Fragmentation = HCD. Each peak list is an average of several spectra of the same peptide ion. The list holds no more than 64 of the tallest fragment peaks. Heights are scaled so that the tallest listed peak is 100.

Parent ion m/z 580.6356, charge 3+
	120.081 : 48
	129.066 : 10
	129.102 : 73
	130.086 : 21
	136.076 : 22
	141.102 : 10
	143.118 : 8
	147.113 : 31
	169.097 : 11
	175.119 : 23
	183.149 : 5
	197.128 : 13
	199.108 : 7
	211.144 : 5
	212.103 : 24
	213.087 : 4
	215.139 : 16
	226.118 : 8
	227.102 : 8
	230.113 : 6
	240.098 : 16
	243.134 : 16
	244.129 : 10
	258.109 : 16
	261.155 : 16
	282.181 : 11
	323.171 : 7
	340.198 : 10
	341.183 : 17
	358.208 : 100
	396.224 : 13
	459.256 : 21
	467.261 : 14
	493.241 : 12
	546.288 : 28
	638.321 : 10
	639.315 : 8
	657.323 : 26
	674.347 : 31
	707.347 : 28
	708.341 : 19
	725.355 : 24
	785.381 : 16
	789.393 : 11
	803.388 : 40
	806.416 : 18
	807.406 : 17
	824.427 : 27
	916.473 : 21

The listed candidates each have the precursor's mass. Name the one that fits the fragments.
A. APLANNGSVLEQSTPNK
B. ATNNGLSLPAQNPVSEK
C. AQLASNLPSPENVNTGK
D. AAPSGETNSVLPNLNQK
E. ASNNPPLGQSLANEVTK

A, which is APLANNGSVLEQSTPNK. Tally of matched b and y ions: 14 for A, 1 for B, 1 for C, 2 for D and 1 for E.

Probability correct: 0.99
Peak labels:
y1-H2O	129.102
y1-NH3	130.086
a2	141.102
y1	147.113
b2	169.097
internal PL-CO	183.149
internal TP	199.108
internal PL	211.144
internal PN	212.103
internal LE-CO	215.139
internal EQ-CO	230.113
internal EQ-H2O	240.098
internal LE	243.134
y2-NH3	244.129
internal EQ	258.109
y2	261.155
b3	282.181
y3-H2O	340.198
y3-NH3	341.183
y3	358.208
internal PLAN	396.224
y4	459.256
b5	467.261
y5	546.288
b7	638.321
b7 iso1	639.315
y6-NH3	657.323
y6	674.347
b8-H2O	707.347
b8-H2O iso1	708.341
b8	725.355
y7-H2O	785.381
y7	803.388
b9-H2O	806.416
b9-NH3	807.406
b9	824.427
y8	916.473